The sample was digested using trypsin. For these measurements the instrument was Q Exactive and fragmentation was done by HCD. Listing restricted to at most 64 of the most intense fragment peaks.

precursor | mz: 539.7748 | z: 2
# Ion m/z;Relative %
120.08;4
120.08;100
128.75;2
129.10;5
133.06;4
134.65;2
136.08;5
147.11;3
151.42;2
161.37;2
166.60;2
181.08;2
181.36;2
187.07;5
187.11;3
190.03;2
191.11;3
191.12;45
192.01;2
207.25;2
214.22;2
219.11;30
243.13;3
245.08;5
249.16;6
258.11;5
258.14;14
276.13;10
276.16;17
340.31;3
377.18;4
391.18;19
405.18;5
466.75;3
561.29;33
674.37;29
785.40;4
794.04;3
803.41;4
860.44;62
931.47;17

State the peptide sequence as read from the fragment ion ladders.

Precursor: m/z 539.7748; charge: 2+; neutral mass: 1077.535 Da.

Stepping through the y ions from the C-terminus, beginning from water plus a proton (19.018):
y1 147.11: +128.09 = K
y2 276.16: +129.05 = E
y3 391.18: +115.02 = D
y5 561.29: +170.11 = a mass that would fit A + V, or G + L/I
y6 674.37: +113.08 = L/I
y7 803.41: +129.04 = E
y8 860.44: +57.03 = G
y9 931.47: +71.03 = A
MH+ minus the last y ion: 147.07 = F

b series read N-terminus first; origin at a proton (1.007):
b2 219.11: +218.10 = a mass that would fit A + F
b3 276.13: +57.02 = G
b4 405.18: +129.05 = E

Putting the steps together: FAGEL(170.11 Da)DEK. This is not a full sequence. L = Leu or Ile.

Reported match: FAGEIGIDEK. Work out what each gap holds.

- GI: calculated 170.106, observed 170.11
Total: 1077.534 Da calculated, 1077.535 Da from the precursor.

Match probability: 0.99
Annotation: 120.08 is Imm-F | 129.10 is y1-H2O | 147.11 is y1 | 187.07 is internal GE | 191.12 is a2 | 219.11 is b2 | 243.13 is internal EI | 245.08 is internal DE | 258.11 is internal AGE | 258.14 is y2-H2O | 276.13 is b3 | 276.16 is y2 | 377.18 is a4 | 391.18 is y3 | 405.18 is b4 | 561.29 is y5 | 674.37 is y6 | 803.41 is y7 | 860.44 is y8 | 931.47 is y9